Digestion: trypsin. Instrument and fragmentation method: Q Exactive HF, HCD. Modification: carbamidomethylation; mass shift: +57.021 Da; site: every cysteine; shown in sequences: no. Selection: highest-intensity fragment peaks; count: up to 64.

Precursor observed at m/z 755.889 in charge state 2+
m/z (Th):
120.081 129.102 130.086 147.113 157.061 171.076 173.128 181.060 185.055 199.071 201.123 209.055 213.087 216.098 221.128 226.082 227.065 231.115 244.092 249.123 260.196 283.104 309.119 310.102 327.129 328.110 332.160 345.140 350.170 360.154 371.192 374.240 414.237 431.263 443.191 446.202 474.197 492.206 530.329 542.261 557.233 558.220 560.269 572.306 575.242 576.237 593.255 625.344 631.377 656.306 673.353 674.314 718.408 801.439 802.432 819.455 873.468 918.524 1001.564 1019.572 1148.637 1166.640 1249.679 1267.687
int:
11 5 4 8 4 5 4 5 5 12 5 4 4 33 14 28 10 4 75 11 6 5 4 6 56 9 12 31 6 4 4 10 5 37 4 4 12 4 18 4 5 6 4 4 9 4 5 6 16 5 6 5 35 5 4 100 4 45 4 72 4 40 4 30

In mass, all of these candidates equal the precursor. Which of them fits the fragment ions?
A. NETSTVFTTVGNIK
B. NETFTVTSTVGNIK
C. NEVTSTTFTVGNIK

Select B (NETFTVTSTVGNIK).

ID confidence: firm
Assignments:
| m/z | ion |
|---|---|
| 120.081 | imm F |
| 129.102 | y_1-H2O |
| 130.086 | y_1-NH3 |
| 147.113 | y_1 |
| 173.128 | internal TV-CO |
| 201.123 | internal TV |
| 216.098 | a_2 |
| 221.128 | internal TF-CO |
| 226.082 | b_2-H2O |
| 227.065 | b_2-NH3 |
| 244.092 | b_2 |
| 249.123 | internal TF |
| 260.196 | y_2 |
| 327.129 | b_3-H2O |
| 328.110 | b_3-NH3 |
| 332.160 | internal TFT-H2O |
| 345.140 | b_3 |
| 350.170 | internal TFT |
| 374.240 | y_3 |
| 414.237 | y_4-NH3 |
| 431.263 | y_4 |
| 474.197 | b_4-H2O |
| 492.206 | b_4 |
| 530.329 | y_5 |
| 575.242 | b_5-H2O |
| 593.255 | b_5 |
| 625.344 | y_12-H2O²⁺ |
| 631.377 | y_6 |
| 674.314 | b_6-H2O |
| 718.408 | y_7 |
| 801.439 | y_8-H2O |
| 802.432 | y_8-NH3 |
| 819.455 | y_8 |
| 918.524 | y_9 |
| 1001.564 | y_10-H2O |
| 1019.572 | y_10 |
| 1148.637 | y_11-H2O |
| 1166.640 | y_11 |
| 1249.679 | y_12-H2O |
| 1267.687 | y_12 |